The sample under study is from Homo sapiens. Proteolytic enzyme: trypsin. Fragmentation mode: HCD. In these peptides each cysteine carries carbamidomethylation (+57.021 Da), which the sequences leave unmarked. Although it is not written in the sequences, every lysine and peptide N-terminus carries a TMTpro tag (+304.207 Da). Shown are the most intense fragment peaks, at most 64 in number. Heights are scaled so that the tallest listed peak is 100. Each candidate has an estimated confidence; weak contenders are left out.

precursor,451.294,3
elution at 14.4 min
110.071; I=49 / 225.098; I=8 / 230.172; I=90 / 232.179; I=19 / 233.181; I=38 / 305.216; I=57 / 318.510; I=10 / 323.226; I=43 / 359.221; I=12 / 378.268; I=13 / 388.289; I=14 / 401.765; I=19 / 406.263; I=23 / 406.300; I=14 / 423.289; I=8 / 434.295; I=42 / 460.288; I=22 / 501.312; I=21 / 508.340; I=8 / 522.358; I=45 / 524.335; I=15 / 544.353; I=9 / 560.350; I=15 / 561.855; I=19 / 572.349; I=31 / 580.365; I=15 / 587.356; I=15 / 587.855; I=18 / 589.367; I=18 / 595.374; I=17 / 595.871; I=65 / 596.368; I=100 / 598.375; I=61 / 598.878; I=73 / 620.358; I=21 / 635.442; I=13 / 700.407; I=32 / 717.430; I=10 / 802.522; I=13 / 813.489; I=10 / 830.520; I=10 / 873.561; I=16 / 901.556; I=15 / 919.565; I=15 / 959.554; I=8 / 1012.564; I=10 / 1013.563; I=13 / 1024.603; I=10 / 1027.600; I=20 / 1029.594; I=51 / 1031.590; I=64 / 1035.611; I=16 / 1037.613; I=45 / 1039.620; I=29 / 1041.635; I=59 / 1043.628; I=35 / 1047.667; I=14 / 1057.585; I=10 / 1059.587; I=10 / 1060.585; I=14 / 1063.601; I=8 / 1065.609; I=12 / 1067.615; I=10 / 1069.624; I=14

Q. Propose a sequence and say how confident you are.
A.
- RGAQLAK	0.95

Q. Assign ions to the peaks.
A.
305.216: whole tag
522.358: y2
434.295: y1-NH3
700.407: b4-NH3
572.349: b3-NH3
501.312: b2-NH3
873.561: a6
901.556: b6
802.522: a5
635.442: y3
359.221: b4 2+
813.489: b5-NH3
830.520: b5
717.430: b4